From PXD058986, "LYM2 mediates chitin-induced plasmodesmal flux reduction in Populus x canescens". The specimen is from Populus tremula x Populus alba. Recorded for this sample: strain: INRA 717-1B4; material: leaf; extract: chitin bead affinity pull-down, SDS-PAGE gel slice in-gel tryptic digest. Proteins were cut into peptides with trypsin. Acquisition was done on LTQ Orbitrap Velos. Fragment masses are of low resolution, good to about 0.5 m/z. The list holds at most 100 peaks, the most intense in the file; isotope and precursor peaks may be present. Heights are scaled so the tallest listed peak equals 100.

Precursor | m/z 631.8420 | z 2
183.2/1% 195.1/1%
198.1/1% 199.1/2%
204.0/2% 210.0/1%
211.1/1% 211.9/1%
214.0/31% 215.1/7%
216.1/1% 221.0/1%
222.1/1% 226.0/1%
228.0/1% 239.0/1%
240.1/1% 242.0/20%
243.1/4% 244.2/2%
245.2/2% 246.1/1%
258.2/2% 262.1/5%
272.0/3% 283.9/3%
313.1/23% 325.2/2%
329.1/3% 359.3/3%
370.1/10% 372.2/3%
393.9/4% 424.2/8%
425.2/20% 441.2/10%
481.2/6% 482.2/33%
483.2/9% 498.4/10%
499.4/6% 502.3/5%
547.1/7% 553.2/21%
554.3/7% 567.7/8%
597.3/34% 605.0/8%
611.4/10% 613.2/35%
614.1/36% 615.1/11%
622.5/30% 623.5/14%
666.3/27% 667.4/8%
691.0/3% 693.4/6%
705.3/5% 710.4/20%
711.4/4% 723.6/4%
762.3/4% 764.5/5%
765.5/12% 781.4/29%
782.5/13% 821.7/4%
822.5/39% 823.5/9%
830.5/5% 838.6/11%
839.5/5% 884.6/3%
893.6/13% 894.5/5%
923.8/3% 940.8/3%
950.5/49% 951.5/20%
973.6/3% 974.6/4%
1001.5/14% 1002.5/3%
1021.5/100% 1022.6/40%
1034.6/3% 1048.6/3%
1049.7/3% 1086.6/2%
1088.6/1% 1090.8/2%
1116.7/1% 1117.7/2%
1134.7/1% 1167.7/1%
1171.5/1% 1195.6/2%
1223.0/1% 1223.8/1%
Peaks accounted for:
y2 +DK 262.1
y3 +Y 425.2
y4 +G 482.2
y5 +A 553.2
y6 +L 666.3
y7 +V 765.5
y8 +G 822.5
y9 +A 893.6
y10 +G 950.5
y11 +A 1021.5
y12^2+ +I 567.7
b2 +(+57.02)-AI 242.0
b3 +A 313.1
b4 +G 370.1
b5 +A 441.2
b7 +GV 597.3
b8 +L 710.4
b9 +A 781.4
b10 +G 838.6
b11 +Y 1001.5
b5-NH3 424.2
b8-NH3 693.4
a2 214.0
a11 973.6
precursor-H2O^2+ 622.5
y4 isotope 483.2
y5 isotope 554.3
y6 isotope 667.4
b8 isotope 711.4
b9 isotope 782.5
y8 isotope 823.5
b10 isotope 839.5
y9 isotope 894.5
y10 isotope 951.5
b11 isotope 1002.5
y11 isotope 1022.6
Candidate: (+57.02)-AIAGAGVLAGYDK - more likely than not, 80%
Precursor neutral mass: 1261.669 Da